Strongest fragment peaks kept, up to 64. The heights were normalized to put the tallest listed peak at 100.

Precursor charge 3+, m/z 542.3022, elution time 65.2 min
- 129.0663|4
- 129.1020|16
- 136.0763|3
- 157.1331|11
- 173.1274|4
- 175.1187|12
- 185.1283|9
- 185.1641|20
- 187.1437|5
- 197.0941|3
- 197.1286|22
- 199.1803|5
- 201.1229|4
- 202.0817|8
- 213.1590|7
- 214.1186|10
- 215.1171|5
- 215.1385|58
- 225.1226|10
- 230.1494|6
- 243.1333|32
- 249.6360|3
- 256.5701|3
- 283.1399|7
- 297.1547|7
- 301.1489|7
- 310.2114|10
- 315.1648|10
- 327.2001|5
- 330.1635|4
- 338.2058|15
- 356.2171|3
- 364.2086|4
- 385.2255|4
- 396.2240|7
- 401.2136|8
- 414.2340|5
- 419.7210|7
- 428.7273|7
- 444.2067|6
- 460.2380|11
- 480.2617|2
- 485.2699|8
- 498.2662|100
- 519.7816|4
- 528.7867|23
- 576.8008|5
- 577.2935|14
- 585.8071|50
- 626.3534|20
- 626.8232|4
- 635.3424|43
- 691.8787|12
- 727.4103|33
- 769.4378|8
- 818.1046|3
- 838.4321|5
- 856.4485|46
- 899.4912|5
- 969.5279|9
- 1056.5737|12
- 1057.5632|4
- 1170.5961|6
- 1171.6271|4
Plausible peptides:
#1 ELIVNSIETKPPER - confident
Error: +1.0 ppm; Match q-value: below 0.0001; Protein: Factor interacting with DNA helicase PcrA (BATR1942_16680, A0ABN3ZF98); Residues: 320-333; Organism: Bacillus atrophaeus; Order not shown by the fragments: E1-L2, P12-E13
Assignments: 173.1274 (int SI-CO) | 175.1187 (y1) | 185.1641 (int IV-CO) | 201.1229 (int SI) | 202.0817 (int NS) | 213.1590 (int IV) | 214.1186 (int VN) | 215.1385 (a2) | 225.1226 (b2-H2O) | 230.1494 (int TK) | 243.1333 (b2) | 249.6360 (y4 2+) | 283.1399 (int VNS-H2O) | 297.1547 (int NSI-H2O) | 301.1489 (int VNS) | 315.1648 (int NSI) | 327.2001 (int IVN) | 330.1635 (int SIE) | 338.2058 (b3-H2O) | 356.2171 (b3) | 364.2086 (y6 2+) | 401.2136 (y3) | 414.2340 (int IVNS) | 419.7210 (y7-H2O 2+) | 428.7273 (y7 2+) | 444.2067 (int NSIE) | 485.2699 (y8 2+) | 498.2662 (y4) | 519.7816 (y9-H2O 2+) | 528.7867 (y9 2+) | 576.8008 (y10-H2O 2+) | 577.2935 (y10-NH3 2+) | 585.8071 (y10 2+) | 626.3534 (y5) | 626.8232 (y11-NH3 2+) | 635.3424 (y11 2+) | 691.8787 (y12 2+) | 727.4103 (y6) | 769.4378 (b7) | 838.4321 (y7-H2O) | 856.4485 (y7) | 969.5279 (y8) | 1056.5737 (y9) | 1170.5961 (y10)

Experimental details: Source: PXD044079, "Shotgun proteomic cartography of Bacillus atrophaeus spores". The sample originates from Bacillus atrophaeus ATCC 9372. Experimental condition: strain: ATCC 9372; material: spores; extract: SDS-PAGE single band, trypsin digest. Proteolytic enzyme: trypsin. Spectra were acquired on Q Exactive HF.